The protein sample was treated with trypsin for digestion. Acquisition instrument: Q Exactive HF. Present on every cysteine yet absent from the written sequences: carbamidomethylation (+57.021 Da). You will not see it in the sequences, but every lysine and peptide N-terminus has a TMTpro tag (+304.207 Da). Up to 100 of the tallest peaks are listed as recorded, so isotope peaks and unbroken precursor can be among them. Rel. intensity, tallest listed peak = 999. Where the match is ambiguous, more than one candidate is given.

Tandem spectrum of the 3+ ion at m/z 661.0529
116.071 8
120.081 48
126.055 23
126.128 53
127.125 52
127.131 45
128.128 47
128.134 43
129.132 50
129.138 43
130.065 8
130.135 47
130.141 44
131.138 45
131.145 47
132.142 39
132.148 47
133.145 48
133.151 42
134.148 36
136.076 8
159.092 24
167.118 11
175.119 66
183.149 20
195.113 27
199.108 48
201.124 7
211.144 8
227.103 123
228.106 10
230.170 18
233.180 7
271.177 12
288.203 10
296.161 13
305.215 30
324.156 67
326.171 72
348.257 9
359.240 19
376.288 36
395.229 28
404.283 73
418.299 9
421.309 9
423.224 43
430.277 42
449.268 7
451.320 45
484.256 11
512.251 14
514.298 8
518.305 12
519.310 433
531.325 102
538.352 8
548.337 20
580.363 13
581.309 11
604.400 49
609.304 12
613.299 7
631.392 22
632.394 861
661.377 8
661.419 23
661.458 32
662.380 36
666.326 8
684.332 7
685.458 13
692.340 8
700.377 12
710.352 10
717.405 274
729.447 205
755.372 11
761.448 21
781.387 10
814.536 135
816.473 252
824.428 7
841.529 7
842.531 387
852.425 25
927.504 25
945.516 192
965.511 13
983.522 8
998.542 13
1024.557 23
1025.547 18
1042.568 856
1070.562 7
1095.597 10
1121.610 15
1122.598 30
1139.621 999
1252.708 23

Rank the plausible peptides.
VDLPLPPEVWTAALR 0.99

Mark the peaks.
1139.621 → y10
632.394 → b3
1042.568 → y9
519.310 → b2
842.531 → b5
717.405 → y6
816.473 → y7
729.447 → b4
945.516 → y8
814.536 → a5
227.103 → PE internal
531.325 → y5
404.283 → b1
326.171 → DLP internal
324.156 → PPE internal
175.119 → y1
126.128 → reporter ion
127.125 → reporter ion
129.132 → reporter ion
604.400 → a3
199.108 → PE-28 internal
133.145 → reporter ion
128.128 → reporter ion
131.145 → reporter ion
132.148 → reporter ion
130.135 → reporter ion
131.138 → reporter ion
127.131 → reporter ion
130.141 → reporter ion
128.134 → reporter ion
129.138 → reporter ion
423.224 → PPEV internal
430.277 → y4
133.151 → reporter ion
132.142 → reporter ion
134.148 → reporter ion
376.288 → a1
1122.598 → y10-17
305.215 → cleaved tag
195.113 → PP internal
927.504 → y8-18
159.092 → immonium W
1252.708 → y11
1024.557 → y9-18
183.149 → LP-28 internal
359.240 → y3
1025.547 → y9-17
1121.610 → y10-18
512.251 → PEVW internal
700.377 → y6-17
609.304 → PPEVW internal
271.177 → y2-17
167.118 → PP-28 internal
288.203 → y2
228.106 → PE internal+i
710.352 → PPEVWT internal
211.144 → LP internal
514.298 → y5-17
613.299 → PEVWT internal
684.332 → PEVWTA internal

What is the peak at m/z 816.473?
The signal at m/z 816.473 is annotated y7: the last 7 residues (VWTAALR), charge 1+.

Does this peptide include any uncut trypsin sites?
Zero missed sites.

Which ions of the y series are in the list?
y1, y2, y3, y4, y5, y6, y7, y8, y9, y10 and y11.